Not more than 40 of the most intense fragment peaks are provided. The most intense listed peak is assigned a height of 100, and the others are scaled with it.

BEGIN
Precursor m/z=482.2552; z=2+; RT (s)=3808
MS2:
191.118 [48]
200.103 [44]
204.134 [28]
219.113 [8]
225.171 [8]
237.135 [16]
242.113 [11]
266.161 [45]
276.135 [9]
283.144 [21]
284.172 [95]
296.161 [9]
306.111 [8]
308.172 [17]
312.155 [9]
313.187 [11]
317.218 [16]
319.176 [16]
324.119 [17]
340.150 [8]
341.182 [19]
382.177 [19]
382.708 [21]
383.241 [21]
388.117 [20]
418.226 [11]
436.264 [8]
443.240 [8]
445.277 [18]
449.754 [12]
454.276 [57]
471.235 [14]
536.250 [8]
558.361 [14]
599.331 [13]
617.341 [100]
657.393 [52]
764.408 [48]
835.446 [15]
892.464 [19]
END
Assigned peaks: y2 at 284.172; y3 at 383.241; y4 at 454.276; y5 at 617.341; y6 at 764.408; y6++ at 382.708; y7 at 835.446; y7++ at 418.226; y8 at 892.464; b3 at 200.103; y2-H2O at 266.161; y4-H2O at 436.264; internal AF-CO at 191.118; internal AF at 219.113; internal VH at 237.135; internal GAF at 276.135; internal AVH at 308.172; internal AFY at 382.177; internal YAVH at 471.235
Hits:
#1 AGAFYAVHK (99%)
PTMs: none; Calculated monoisotopic mass: 962.4974 Da; Error: -1.6 ppm; Intensity explained: 65%; Cleavages seen: 7 of 8; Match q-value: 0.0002; Order not fixed by the main ion series: H8-K9

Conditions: Sampled organism(s): Chlorobaculum tepidum TLS. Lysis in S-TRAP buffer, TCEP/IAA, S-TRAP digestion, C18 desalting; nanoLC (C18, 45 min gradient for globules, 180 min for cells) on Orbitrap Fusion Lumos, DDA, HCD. Recorded for this sample: material: whole cell lysate; time: 20 hours post incubation. Peptides were produced with trypsin as the protease. The peptide ions were fragmented by HCD.